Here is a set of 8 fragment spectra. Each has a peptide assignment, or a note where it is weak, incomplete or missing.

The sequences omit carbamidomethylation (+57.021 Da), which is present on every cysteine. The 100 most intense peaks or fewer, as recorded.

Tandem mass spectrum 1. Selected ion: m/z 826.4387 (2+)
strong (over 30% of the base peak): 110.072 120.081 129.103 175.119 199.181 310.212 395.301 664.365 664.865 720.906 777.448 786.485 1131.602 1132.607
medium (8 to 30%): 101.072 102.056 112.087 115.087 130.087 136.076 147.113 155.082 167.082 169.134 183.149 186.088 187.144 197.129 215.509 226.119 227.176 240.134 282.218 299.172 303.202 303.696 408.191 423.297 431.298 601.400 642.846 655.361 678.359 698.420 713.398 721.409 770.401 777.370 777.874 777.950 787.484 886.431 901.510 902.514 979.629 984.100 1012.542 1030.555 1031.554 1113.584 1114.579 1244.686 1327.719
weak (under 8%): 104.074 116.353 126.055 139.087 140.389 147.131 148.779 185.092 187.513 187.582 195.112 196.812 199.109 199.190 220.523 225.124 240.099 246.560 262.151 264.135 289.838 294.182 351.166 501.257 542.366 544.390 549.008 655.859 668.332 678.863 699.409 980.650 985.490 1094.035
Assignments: no ion series assigned
ID: no reliable match

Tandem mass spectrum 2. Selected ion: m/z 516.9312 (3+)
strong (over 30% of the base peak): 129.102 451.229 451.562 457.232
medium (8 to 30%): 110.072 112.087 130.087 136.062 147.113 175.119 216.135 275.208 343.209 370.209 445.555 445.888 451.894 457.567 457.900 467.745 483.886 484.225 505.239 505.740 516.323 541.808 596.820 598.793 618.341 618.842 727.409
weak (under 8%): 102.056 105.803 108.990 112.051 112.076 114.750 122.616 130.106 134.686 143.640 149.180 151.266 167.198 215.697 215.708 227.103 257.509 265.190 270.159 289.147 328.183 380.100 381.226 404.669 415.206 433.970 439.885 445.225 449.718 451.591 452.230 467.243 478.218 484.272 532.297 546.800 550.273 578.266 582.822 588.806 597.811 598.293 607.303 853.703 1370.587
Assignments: 102.056 [Imm-E], 110.072 [Imm-H], 129.102 [y(1)-H2O], 130.087 [y(1)-NH3], 130.106 [y(1)-H2O 13C], 147.113 [y(1)], 216.135 [b(2)], 275.208 [y(2)], 370.209 [b(4)-H3PO4], 445.225 [y(11)(3+)], 467.243 [b(5)-H3PO4], 484.272 [parent-H3PO4(3+)], 532.297 [y(9)-H2O(2+)], 582.822 [y(10)-H3PO4(2+)], 588.806 [b(11)-H3PO4(2+)], 618.341 [y(11)-H3PO4(2+)], 618.842 [y(11)-H3PO4(2+) 13C], 727.409 [y(6)]
ID: SKAT[+79.9663]PEKSLHDKK
Est. probability: 0.95
Other possibilities: SKATPEKS[+79.9663]LHDKK 0.05
Same sequence; the site is what is uncertain.
Error: +0.6 ppm
Bond coverage: 4 of 12
From protein: DNA topoisomerase 2-beta (TOP2B, Q02880)
Protein positions: 1428-1440
Order not fixed by the main ion series: S1-K2, A3-K7, S8-D11

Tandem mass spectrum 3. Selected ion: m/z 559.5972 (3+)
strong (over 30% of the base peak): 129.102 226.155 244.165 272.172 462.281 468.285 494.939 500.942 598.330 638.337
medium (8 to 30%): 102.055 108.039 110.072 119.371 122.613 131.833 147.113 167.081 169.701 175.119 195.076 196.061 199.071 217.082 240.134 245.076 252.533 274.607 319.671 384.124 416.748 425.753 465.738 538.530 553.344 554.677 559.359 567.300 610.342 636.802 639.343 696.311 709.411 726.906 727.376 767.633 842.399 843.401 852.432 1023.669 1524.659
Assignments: no ion series assigned
ID: unassigned

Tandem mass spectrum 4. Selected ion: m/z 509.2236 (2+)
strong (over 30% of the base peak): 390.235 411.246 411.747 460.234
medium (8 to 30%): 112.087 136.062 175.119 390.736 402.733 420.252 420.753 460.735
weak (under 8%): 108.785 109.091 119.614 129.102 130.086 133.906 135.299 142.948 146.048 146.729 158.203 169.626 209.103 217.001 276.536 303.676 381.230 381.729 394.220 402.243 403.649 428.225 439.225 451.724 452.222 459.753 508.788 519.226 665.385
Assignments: no ion series assigned
ID: no confident match

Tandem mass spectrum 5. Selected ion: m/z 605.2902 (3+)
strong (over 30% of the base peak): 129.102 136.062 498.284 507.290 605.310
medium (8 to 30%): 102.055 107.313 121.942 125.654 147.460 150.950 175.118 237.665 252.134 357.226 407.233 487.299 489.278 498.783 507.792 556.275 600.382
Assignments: no ion series assigned
ID: no reliable match

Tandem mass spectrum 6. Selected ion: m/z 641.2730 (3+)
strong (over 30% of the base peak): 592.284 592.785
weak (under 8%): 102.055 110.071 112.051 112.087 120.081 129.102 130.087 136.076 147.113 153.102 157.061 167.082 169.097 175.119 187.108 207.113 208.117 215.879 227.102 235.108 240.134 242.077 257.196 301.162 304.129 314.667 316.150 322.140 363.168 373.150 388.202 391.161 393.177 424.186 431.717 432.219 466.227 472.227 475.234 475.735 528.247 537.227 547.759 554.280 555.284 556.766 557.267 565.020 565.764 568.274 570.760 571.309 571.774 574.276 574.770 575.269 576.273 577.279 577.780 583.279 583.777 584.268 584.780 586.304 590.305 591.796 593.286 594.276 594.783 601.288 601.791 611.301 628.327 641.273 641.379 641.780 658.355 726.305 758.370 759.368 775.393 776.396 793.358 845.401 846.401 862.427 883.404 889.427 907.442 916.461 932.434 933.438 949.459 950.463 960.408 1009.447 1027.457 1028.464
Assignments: no ion series assigned
ID: unassigned

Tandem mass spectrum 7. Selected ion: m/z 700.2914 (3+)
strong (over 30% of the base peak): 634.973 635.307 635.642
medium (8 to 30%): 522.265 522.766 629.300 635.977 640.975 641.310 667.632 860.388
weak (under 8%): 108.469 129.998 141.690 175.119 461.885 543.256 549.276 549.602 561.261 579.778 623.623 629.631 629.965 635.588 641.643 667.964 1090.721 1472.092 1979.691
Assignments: no ion series assigned
ID: unassigned

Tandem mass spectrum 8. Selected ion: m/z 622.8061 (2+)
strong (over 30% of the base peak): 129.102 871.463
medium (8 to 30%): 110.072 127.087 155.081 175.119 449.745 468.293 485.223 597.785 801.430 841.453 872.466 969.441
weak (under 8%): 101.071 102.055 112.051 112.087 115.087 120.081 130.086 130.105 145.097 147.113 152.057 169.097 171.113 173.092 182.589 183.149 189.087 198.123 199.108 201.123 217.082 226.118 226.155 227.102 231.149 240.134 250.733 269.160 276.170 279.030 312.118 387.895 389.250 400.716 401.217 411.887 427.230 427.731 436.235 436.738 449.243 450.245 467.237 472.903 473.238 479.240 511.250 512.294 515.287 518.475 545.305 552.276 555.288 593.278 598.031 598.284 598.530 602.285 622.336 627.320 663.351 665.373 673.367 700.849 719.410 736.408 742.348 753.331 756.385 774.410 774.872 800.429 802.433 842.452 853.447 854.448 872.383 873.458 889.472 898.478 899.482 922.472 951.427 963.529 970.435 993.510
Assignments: 101.071 [Imm-Q], 112.087 [Imm-R-NH3], 120.081 [Imm-F], 175.119 [y(1)], 276.170 [b(2)], 389.250 [y(3)], 436.235 [b(8)-H3PO4(2+)], 436.738 [b(8)-H3PO4(2+) 13C], 485.223 [b(8)(2+)], 545.305 [y(5)-H3PO4], 673.367 [y(6)-H3PO4], 753.331 [y(6)-H2O], 774.410 [y(7)-H3PO4], 871.463 [b(8)-H3PO4], 872.383 [y(7)], 872.466 [b(8)-H3PO4 13C], 873.458 [b(8)-H3PO4 13C2], 951.427 [b(8)-H2O], 969.441 [b(8)], 970.435 [b(8) 13C]
ID: FKPTQSS[+79.9663]LTR
Est. probability: 0.40
Other possibilities: FKPTQS[+79.9663]SLTR 0.30; FKPTQSSLT[+79.9663]R 0.25
Same sequence; the site is what is uncertain.
From protein: Zinc finger protein 638 (ZNF638, Q14966)
Protein positions: 1456-1465

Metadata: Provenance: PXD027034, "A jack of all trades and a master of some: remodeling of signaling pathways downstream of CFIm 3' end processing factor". The sample derives from Homo sapiens. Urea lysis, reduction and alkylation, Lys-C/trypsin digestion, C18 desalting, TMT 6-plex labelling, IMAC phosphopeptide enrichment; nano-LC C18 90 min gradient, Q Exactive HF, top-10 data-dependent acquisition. Spectrometer: Q Exactive HF.